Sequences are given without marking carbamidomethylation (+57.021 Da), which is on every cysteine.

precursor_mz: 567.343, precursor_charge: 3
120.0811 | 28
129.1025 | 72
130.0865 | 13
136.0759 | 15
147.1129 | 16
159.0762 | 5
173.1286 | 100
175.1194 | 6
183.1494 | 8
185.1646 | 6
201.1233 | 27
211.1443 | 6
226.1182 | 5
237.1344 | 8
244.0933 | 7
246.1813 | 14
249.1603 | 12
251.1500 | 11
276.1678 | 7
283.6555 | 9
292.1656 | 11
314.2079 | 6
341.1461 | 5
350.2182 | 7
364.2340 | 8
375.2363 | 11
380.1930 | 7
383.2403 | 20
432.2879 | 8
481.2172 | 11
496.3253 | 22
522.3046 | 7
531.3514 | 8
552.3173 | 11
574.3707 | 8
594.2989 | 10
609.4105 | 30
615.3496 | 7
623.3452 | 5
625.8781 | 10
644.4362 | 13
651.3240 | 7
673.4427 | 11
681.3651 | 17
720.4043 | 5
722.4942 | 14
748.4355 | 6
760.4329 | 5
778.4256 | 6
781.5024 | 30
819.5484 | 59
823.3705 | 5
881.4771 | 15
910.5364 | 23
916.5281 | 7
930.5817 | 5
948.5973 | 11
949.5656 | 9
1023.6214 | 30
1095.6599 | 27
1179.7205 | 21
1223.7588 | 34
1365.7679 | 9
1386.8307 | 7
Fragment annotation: 147.1129 [y1+ +K], 246.1813 [y2+ +V], 383.2403 [y3+ +H], 496.3253 [y4+ +L], 609.4105 [y5+ +I], 722.4942 [y6+ +L], 819.5484 [y7+ +P], 948.5973 [y8+ +E], 1095.6599 [y9+ +F], 1223.7588 [y10+ +K], 1386.8307 [y11+ +Y], 201.1233 [b2+ +SI], 314.2079 [b3+ +L], 881.4771 [b7+], 129.1025 [y1-H2O+], 130.0865 [y1-NH3+], 930.5817 [y8-H2O+], 173.1286 [a2+], 183.1494 [PL-CO internal], 211.1443 [PL internal], 237.1344 [HV internal], 251.1500 [LH internal], 292.1656 [YK internal], 350.2182 [LHV internal], 364.2340 [ILH internal], 552.3173 [LYKF internal], 574.3707 [PLILH internal], 673.4427 [PLILHV internal], 120.0811 [imm F], 136.0759 [imm Y]
Best hit: SILYKFEPLILHVK (firm)
PTMs: none
Chemical formula: C84H134N18O19
Cleavages seen: 12 of 13
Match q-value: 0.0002
Species: Candida albicans
Observed mass: 1699.007 Da
Order not shown by the fragments: S1-I2

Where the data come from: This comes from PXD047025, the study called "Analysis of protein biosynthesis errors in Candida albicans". The sample material stems from Candida albicans. The study develops mass spectrometry and bioinformatics pipelines to detect low-level amino acid misincorporation across the Candida albicans proteome. It compares a wild-type strain with an engineered strain that misincorporates leucine at high levels at CUG codons. Each lysate was split into 8 gel fractions, and the fractions were reinjected using exclusion lists. Conditions of this sample: strain: T0; genotype: wild type; material: cells; medium: YPD; time: exponential phase (OD 1.0-1.5). Protein cleavage by trypsin. The experiment used Q Exactive as its mass spectrometer.